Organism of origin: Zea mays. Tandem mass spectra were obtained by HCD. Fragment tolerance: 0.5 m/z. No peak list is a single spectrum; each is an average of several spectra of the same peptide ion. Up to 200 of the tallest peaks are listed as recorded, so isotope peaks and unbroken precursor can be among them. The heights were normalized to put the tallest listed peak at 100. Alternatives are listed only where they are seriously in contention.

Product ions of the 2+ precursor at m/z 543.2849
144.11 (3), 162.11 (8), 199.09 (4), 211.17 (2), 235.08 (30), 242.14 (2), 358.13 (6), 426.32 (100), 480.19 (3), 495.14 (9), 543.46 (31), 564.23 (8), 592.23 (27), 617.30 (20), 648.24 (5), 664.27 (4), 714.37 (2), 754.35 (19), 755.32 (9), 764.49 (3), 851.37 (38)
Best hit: SFPHDELIK
ID confidence: 90%
Modified residues: none | Elemental formula: C50H76N12O15 | Explained intensity: 66% | Backbone bonds with an ion: 3 of 8 | Order not fixed by the main ion series: S1-F2, D5-K9
Fragment matches:
  235.08 b2
  242.14 y2-H2O
  426.32 y7^2
  617.30 y5
  754.35 y6
  755.32 y6 isotope
  851.37 y7